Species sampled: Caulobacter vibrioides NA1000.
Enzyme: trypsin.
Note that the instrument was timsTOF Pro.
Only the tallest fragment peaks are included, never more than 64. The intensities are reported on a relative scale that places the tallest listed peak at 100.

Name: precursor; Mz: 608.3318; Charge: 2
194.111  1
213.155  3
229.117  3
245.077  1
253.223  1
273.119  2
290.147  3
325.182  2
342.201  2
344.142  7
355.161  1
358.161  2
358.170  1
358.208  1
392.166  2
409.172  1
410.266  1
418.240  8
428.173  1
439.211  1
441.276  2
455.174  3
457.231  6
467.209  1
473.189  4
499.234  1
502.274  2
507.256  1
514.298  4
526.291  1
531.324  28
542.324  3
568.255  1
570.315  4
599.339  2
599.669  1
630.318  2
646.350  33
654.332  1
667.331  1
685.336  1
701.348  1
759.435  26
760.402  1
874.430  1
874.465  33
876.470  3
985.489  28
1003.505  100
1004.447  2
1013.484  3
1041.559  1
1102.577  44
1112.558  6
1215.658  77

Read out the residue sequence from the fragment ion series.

Precursor neutral mass is 1214.649 Da (m/z 608.3318, charge state 2+).

y series, C-terminal end first, starting from the mass of water plus a proton (19.018):
y2 290.147: +271.129 = tentatively D + R, order unknown
y3 418.240: +128.093 = K
y4 531.324: +113.084 = L/I
y5 646.350: +115.026 = D
y6 759.435: +113.085 = L/I
y7 874.465: +115.030 = D
y8 1003.505: +129.040 = E
y9 1102.577: +99.072 = V
Between the last y ion and the whole peptide (MH+): 113.08 = L/I

b ions, from the N-terminus, starting at a proton (1.007):
b ion 342.201: +341.194 = an unassigned stretch
b ion 457.231: +115.030 = D
b ion 570.315: +113.084 = L/I
b ion 685.336: +115.021 = D
b ion 1041.559: +356.223 = an unassigned stretch
Final b -> MH+ less water: 156.09 = R

Across the two ladders, b 1041.559 to the complement of y 290.147: 115.04 = D

The peptide assignment is LVEDLDLKDR, for which the calculated mass is 1214.651 Da. Note that the steps do not separate L from I.

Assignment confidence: almost certain, 99%
Peak annotations: 290.147 y2; 418.240 y3; 531.324 y4; 646.350 y5; 759.435 y6; 874.465 y7; 1003.505 y8; 1102.577 y9; 342.201 b3; 457.231 b4; 570.315 b5; 685.336 b6; 1041.559 b9; 273.119 y2-NH3; 514.298 y4-NH3; 985.489 y8-H2O; 439.211 b4-H2O; 667.331 b6-H2O; 599.339 parent-H2O++; 1215.658 parent; 229.117 internal VE; 245.077 internal ED; 344.142 internal VED; 358.161 internal EDL; 473.189 internal EDLD